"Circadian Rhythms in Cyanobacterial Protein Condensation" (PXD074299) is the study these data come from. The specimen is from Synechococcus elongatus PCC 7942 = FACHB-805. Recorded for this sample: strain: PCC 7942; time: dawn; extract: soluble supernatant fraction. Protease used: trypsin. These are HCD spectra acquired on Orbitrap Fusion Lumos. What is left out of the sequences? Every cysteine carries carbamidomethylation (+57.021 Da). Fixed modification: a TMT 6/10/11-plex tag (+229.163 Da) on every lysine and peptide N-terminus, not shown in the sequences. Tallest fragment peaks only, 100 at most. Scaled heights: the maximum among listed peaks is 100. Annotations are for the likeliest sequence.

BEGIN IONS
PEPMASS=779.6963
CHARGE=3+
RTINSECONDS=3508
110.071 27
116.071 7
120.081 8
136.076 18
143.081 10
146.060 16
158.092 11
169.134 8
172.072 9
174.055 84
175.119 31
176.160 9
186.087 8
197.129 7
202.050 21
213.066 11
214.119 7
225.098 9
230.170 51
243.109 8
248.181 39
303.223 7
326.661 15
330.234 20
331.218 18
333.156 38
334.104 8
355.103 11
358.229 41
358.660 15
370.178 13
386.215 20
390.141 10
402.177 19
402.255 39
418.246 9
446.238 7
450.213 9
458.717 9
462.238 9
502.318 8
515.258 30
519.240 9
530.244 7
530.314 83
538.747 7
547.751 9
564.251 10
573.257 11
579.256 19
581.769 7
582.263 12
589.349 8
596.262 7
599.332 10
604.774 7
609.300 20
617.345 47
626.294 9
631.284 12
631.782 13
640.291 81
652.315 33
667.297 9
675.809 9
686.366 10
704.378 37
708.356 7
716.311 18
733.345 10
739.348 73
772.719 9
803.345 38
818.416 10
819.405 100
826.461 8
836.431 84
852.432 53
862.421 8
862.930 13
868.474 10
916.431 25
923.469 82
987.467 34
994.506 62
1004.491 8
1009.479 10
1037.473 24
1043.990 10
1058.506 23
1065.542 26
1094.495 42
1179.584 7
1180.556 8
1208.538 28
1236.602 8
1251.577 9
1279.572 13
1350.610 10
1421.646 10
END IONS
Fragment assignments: 110.071 -> immonium H, 158.092 -> y1-17, 175.119 -> y1, 214.119 -> internal AAA, 230.170 -> tag ion, 243.109 -> internal GNA, 303.223 -> a1, 326.661 -> y5-64^2+, 331.218 -> b1, 358.660 -> y5^2+, 370.178 -> y6-64^2+, 386.215 -> y3-64, 390.141 -> internal W[+31.9898]GN, 402.177 -> y6^2+, 402.255 -> b2, 450.213 -> y3, 458.717 -> y7^2+, 502.318 -> a3, 515.258 -> y4-64, 530.314 -> b3, 579.256 -> y4, 589.349 -> a4, 599.332 -> b4-18, 617.345 -> b4, 652.315 -> y5-64, 686.366 -> b5-18, 704.378 -> b5, 716.311 -> y5, 739.348 -> y6-64, 803.345 -> y6, 819.405 -> b6, 852.432 -> y7-64, 916.431 -> y7, 923.469 -> y8-64, 987.467 -> y8, 994.506 -> y9-64, 1009.479 -> a7, 1037.473 -> b7, 1058.506 -> y9, 1065.542 -> y10-64, 1094.495 -> b8, 1179.584 -> y11-64, 1180.556 -> a9, 1208.538 -> b9, 1236.602 -> y12-64, 1251.577 -> a10, 1279.572 -> b10, 1350.610 -> b11, 1421.646 -> b12
Call: TAQSSDW[+31.9898]GNAAALSHEQM[+15.9949]R (confidence 90%)
Formula: C92[13C]4H150N29[15N]O36S
Theoretical neutral mass: 2336.0654 Da
Precursor error: +0.7 ppm
Share of listed intensity explained: 61%
Cleavages seen: 17 of 18
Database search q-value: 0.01
Source protein: 3'-5' exonuclease (Synpcc7942_0678, Q31QF9)
Protein positions: 140-158
Taxon: Synechococcus elongatus